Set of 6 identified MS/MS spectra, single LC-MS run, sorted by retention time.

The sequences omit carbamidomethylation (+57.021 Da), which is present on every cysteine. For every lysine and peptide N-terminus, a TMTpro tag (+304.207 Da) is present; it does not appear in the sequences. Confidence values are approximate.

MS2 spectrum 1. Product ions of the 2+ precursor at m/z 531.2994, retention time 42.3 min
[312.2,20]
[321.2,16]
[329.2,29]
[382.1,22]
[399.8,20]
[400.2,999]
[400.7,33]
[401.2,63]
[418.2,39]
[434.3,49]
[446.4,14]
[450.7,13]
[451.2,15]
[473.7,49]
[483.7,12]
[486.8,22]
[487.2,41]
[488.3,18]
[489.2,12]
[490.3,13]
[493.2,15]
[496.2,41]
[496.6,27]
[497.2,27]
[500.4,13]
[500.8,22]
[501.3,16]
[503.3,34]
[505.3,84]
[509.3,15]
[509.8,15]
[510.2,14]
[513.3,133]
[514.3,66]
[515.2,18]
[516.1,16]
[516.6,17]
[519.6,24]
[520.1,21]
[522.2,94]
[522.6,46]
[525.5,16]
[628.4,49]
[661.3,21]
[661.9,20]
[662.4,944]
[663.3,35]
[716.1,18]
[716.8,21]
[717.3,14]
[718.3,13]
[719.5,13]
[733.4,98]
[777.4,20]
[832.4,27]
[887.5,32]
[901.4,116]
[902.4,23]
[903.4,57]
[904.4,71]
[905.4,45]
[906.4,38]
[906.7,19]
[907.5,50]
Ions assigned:
329.2,y3 +PGR
400.2,y4 +A
628.4,y6 +LD
434.3,b1 +E
662.4,b3 +LD
733.4,b4 +A
887.5,b6 +PG
312.2,y3-NH3
522.2,parent-H2O^2
663.3,b3 13C
Best hit: ELDAPGR (0.99)
Modified residues: only the fixed ones
Chemical formula: C39[13C]7H77N11[15N]2O15
Protein match: Terpene synthase (KY5_0684, A0A291Q279)
Taxon: Streptomyces formicae
Order taken from the database: L2-D3, P5-G6

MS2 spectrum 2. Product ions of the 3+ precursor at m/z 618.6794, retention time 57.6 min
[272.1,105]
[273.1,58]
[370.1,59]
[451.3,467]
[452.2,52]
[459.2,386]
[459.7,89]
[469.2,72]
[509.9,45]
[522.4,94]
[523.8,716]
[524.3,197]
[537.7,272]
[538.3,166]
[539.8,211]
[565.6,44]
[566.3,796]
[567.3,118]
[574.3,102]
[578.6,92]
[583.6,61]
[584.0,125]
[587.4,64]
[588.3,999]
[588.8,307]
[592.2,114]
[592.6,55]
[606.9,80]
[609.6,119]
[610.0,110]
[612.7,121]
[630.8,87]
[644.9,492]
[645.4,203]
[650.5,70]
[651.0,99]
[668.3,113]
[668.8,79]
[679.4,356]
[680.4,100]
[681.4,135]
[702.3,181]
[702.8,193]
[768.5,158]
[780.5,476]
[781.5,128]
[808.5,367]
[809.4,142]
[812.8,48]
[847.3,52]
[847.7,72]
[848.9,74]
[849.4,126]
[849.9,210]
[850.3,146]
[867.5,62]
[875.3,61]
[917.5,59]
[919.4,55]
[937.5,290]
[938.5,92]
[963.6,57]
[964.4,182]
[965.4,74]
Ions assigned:
451.3,y1 +K
566.3,y2 +D
679.4,y3 +I
808.5,y4 +E
937.5,y5 +E
469.2,y5^2
537.7,y6^2 +H
587.4,y7^2 +V
668.8,y8^2 +Y
681.4,b4
780.5,b5 +V
917.5,b6 +H
459.2,b6^2
523.8,b7^2 +E
588.3,b8^2 +E
644.9,b9^2 +I
702.8,b10^2 +D
612.7,parent-H2O^3
452.2,y1 13C
567.3,y2 13C
680.4,y3 13C
781.5,b5 13C
809.4,y4 13C
938.5,y5 13C
Best hit: GVGYVHEEIDK (0.99)
Modified residues: only the fixed ones
Chemical formula: C71[13C]14H134N16[15N]4O25
Protein match: Enoyl-CoA hydratase / 3-hydroxyacyl-CoA dehydrogenase / 3-hydroxybutyryl-CoA epimerase (KY5_6197c, A0A291QIE8)
Taxon: Streptomyces formicae
Order taken from the database: G1-G3

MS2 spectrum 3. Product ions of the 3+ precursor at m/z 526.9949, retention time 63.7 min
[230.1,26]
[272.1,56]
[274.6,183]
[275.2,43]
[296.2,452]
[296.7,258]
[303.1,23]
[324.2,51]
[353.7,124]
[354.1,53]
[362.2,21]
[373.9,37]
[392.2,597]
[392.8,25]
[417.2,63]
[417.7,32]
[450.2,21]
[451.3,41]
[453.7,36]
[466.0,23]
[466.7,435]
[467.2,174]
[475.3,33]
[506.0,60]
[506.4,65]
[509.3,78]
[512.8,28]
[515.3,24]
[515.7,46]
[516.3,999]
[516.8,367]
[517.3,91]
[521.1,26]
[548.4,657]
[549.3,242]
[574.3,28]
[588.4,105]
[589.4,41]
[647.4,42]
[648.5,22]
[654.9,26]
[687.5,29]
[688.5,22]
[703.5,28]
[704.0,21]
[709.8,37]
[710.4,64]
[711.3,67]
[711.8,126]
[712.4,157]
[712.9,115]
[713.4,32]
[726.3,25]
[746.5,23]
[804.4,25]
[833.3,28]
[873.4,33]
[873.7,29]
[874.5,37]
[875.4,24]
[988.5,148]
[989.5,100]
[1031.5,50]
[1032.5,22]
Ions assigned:
451.3,y1 +K
548.4,y2 +P
274.6,y2^2
647.4,y3 +V
746.5,y4 +V
373.9,y4^2
833.3,b5
466.7,b6^2 +V
1031.5,b7 +V
516.3,b7^2
549.3,y2 13C
648.5,y3 13C
1032.5,b7 13C
Best hit: ADQTIVVPK (0.90)
Modified residues: only the fixed ones
Chemical formula: C59[13C]14H125N13[15N]4O20
Protein match: Glutamine--fructose-6-phosphate aminotransferase [isomerizing] (glmS, A0A291Q8U9)
Taxon: Streptomyces formicae
Order taken from the database: A1-I5

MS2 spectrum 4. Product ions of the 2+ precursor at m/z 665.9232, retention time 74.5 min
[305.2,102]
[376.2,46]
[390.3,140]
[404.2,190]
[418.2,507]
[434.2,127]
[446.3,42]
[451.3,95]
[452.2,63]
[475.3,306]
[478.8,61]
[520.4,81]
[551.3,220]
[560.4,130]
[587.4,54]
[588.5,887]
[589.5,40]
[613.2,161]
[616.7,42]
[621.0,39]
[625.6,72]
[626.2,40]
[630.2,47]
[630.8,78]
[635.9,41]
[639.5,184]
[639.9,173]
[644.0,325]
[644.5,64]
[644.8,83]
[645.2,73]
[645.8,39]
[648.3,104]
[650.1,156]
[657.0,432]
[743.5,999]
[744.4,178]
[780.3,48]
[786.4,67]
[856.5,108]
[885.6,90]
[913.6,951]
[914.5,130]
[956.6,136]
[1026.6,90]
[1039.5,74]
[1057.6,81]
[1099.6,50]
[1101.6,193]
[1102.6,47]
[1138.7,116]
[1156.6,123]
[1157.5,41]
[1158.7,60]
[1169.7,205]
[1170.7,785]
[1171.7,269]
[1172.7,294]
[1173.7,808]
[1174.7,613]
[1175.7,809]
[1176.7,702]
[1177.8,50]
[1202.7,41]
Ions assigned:
446.3,y4
743.5,y7 +PTV
856.5,y8 +I
913.6,y9 +G
418.2,b1 +L
475.3,b2 +G
588.5,b3 +I
786.4,b5 +PT
885.6,b6 +V
956.6,b7 +A
1057.6,b8 +T
1156.6,b9 +V
1039.5,b8-H2O
1138.7,b9-H2O
390.3,a1
560.4,a3
657.0,parent-H2O^2
589.5,b3 13C
744.4,y7 13C
914.5,y9 13C
1157.5,b9 13C
Best hit: LGIPTVATVR (0.99)
Modified residues: only the fixed ones
Chemical formula: C54[13C]7H108N14[15N]2O16
Order taken from the database: P4-T5

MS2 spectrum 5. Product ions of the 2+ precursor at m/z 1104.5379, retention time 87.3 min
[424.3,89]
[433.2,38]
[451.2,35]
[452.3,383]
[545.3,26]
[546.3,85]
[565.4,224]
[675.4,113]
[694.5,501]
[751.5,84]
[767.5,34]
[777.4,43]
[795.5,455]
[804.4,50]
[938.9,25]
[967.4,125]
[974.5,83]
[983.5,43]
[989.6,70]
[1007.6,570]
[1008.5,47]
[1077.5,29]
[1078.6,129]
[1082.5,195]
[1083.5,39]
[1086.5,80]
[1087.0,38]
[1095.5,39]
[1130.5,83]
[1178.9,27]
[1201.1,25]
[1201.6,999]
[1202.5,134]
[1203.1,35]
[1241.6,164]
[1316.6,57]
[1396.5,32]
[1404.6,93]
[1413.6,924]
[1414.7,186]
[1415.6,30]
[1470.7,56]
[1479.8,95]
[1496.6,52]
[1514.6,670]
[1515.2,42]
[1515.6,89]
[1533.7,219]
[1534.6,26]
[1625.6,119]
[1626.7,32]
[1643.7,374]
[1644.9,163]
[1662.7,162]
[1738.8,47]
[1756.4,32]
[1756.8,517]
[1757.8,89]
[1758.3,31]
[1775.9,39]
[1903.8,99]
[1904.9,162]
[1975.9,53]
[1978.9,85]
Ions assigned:
433.2,y3 +EER
546.3,y4 +L
675.4,y5 +E
804.4,y6 +E
967.4,y7 +Y
1130.5,y8 +Y
1201.6,y9 +A
1316.6,y10 +D
1413.6,y11 +P
1514.6,y12 +T
1643.7,y13 +E
1756.8,y14 +L
452.3,b1 +F
565.4,b2 +L
694.5,b3 +E
795.5,b4 +T
1007.6,b6 +PD
1078.6,b7 +A
1241.6,b8 +Y
1404.6,b9 +Y
1533.7,b10 +E
1662.7,b11 +E
1775.9,b12 +L
1904.9,b13 +E
1496.6,y12-H2O
1738.8,y14-H2O
777.4,b4-H2O
989.6,b6-H2O
424.3,a1
767.5,a4
1095.5,parent-H2O^2
1008.5,b6 13C
1202.5,y9 13C
1414.7,y11 13C
1534.6,b10 13C
1644.9,y13 13C
1757.8,y14 13C
Best hit: FLETPDAYYEELEER (0.99)
Modified residues: only the fixed ones
Chemical formula: C94[13C]7H147N19[15N]2O34
Protein match: 4-hydroxyphenylpyruvate dioxygenase (KY5_6719, A0A291QJN3)
Taxon: Streptomyces formicae
Order taken from the database: E14-R15

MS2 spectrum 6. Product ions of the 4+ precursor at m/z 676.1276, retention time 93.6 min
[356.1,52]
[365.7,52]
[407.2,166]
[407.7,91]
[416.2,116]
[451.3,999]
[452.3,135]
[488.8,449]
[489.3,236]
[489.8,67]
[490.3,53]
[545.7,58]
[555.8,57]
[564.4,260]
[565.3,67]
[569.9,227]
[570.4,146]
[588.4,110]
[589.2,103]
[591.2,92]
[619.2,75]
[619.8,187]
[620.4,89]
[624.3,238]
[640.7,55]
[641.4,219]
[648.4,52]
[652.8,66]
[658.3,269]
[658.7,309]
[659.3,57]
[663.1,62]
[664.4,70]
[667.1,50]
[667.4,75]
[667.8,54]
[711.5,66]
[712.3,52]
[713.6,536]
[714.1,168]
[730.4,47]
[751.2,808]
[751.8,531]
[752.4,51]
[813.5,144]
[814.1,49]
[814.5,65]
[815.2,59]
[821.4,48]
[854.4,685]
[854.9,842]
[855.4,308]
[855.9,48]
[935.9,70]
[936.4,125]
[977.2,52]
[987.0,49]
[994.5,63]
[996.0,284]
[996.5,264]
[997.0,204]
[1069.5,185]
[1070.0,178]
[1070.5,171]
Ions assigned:
451.3,y1 +K
564.4,y2 +L
711.5,y3 +F
854.9,y13^2
936.4,y14^2 +Y
658.3,y15^3 +T
588.4,b3 +VAI
730.4,b5 +AA
994.5,b7 +TY
996.0,b17^2
1069.5,b18^2 +F
813.5,b6-H2O
570.4,b3-H2O or y13^3
641.4,b4-H2O or y9^2
452.3,y1 13C
565.3,y2 13C
Best hit: VAIAATYPDDVAGHFSAFLK (0.90)
Modified residues: only the fixed ones
Chemical formula: C114[13C]14H195N25[15N]4O34
Protein match: Decarboxylase (KY5_2967c, A0A291Q925)
Taxon: Streptomyces formicae
Order taken from the database: V1-I3, P8-A17

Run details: Sample: Streptomyces formicae. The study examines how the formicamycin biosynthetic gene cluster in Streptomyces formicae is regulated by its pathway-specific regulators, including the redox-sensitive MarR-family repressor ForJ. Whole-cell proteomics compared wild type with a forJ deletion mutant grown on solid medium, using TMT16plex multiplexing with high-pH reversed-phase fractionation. Sample conditions: material: whole-cell biomass; medium: SFM agar; time: 5 days growth. The protease here was trypsin. Fragmentation: CID; instrument: Orbitrap Eclipse. Fragments were measured at unit resolution, so match them within 0.5 m/z.